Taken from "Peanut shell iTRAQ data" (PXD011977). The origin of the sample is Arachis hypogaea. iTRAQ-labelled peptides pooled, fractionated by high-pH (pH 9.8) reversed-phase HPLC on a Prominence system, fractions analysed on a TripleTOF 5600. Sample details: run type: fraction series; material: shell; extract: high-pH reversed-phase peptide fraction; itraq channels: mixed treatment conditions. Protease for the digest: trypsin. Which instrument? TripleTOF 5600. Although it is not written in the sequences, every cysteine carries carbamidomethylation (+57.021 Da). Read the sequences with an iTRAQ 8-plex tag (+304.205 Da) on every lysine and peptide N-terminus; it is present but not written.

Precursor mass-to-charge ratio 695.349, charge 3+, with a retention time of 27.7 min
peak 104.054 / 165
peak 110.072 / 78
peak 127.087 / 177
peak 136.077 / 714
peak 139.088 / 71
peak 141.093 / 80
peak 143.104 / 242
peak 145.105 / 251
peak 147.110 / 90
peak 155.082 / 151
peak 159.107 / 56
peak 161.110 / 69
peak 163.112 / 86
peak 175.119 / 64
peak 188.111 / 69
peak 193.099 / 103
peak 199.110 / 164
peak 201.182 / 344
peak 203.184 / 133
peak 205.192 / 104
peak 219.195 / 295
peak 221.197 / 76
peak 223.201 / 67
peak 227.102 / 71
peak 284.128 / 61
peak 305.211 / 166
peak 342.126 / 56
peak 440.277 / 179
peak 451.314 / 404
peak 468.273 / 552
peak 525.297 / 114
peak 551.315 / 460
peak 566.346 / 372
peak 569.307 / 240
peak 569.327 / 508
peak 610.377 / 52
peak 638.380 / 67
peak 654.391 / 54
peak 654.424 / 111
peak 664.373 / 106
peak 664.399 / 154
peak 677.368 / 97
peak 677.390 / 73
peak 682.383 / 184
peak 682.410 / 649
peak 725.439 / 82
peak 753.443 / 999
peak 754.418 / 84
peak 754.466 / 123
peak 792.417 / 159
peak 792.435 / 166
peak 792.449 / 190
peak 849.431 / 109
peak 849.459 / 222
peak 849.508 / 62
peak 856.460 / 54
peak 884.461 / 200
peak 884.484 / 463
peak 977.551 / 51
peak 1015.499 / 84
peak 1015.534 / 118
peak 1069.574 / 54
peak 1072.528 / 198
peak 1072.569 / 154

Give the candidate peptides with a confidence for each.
{"YTIAMMGYGPEDK": "99%"}

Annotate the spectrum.
451.314 (y1), 566.346 (y2), 792.435 (y4), 849.459 (y5), 468.273 (b1), 569.327 (b2), 682.410 (b3), 753.443 (b4), 884.484 (b5), 1015.534 (b6), 1072.528 (b7), 677.368 (y3-H2O), 551.315 (b2-H2O), 664.399 (b3-H2O), 440.277 (a1), 654.424 (a3), 127.087 (GP-CO internal), 155.082 (GP internal), 227.102 (PE internal), 342.126 (PED internal), 104.054 (M immonium), 136.077 (Y immonium), 305.211 (intact tag)

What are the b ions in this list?
b1, b2, b3, b4, b5, b6 and b7.